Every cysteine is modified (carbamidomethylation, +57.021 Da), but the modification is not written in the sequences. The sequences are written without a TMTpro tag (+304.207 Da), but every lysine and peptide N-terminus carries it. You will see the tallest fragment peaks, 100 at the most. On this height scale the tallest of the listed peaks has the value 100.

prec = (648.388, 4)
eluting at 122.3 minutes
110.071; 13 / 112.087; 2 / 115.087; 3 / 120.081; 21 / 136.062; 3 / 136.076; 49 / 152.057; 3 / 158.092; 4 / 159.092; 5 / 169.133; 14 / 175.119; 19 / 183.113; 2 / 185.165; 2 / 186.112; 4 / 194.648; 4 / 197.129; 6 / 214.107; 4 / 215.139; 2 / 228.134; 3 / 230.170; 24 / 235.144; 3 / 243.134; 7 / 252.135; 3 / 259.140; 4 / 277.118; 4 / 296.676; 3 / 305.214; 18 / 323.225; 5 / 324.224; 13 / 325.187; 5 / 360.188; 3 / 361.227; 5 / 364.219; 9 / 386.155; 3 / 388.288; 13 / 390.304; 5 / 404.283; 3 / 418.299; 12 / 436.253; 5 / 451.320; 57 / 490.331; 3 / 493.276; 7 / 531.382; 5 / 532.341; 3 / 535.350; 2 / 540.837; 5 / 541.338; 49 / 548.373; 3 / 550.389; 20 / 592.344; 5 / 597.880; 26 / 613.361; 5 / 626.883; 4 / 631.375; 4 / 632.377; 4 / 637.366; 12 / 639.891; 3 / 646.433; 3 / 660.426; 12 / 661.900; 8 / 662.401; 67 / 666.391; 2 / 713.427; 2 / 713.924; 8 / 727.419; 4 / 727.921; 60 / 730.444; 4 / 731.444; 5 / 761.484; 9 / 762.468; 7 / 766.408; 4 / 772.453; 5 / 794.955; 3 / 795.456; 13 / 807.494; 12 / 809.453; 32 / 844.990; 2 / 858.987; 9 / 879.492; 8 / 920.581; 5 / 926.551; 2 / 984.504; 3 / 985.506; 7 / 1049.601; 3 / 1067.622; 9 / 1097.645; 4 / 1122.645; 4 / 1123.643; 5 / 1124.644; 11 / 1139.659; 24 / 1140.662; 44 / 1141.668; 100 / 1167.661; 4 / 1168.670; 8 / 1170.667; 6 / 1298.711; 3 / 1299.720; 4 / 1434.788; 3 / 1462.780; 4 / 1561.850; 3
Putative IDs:
* MGVGKLEMYVLNPVK (confidence 0.99)
Mods: only the fixed ones
Monoisotopic mass: 2589.5208 Da
Backbone bonds with an ion: 13 of 14
From protein: Microtubule-associated protein 1B (MAP1B, P46821)
Location: 415-429
Residues the ladder does not order: G4-K5
Marked peaks: 451.320 y1, 550.389 y2, 324.224 y3^2+, 761.484 y4, 436.253 b1, 493.276 b2, 592.344 b3, 541.338 b5^2+, 597.880 b6^2+, 662.401 b7^2+, 727.921 b8^2+, 809.453 b9^2+, 858.987 b10^2+, 325.187 LNP internal, 136.076 Y immonium, 305.214 whole tag

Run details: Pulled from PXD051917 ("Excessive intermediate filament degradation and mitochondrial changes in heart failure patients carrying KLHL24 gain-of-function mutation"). This one is from Homo sapiens. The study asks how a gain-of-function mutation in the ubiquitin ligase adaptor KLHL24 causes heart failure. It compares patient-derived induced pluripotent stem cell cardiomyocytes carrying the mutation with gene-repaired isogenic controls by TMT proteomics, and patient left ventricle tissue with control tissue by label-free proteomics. Peptides were generated by digestion with trypsin. Run on Orbitrap Exploris 480, fragmented with HCD.